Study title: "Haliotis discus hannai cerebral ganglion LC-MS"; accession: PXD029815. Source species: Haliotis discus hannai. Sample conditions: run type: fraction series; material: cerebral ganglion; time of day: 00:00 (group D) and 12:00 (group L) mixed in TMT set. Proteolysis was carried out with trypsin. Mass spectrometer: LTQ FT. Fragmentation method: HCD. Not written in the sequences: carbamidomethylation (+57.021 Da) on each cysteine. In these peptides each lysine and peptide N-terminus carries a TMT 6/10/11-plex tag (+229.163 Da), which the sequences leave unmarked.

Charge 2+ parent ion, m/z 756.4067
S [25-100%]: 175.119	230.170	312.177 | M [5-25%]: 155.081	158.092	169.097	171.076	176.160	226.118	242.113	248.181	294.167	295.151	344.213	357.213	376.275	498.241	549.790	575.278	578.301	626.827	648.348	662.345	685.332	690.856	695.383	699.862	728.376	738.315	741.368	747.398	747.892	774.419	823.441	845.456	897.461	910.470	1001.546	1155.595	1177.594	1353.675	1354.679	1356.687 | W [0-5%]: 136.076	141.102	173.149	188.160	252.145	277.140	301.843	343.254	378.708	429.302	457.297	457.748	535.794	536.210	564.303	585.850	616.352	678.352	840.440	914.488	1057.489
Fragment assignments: 230.170 -> cleaved tag, 357.213 -> y(4), 457.748 -> b(7)^2, 549.790 -> b(9)^2, 578.301 -> b(10)^2, 626.827 -> b(11)^2, 662.345 -> b(12)^2, 690.856 -> b(13)^2, 741.368 -> b(5)-NH3, 747.398 -> prec-H2O^2, 747.892 -> prec-NH3^2, 840.440 -> b(6)-NH3, 897.461 -> b(7)-NH3, 914.488 -> b(7), 1155.595 -> b(10)
Possible peptides: {"GERGEVGPSGPAGL": "70%"}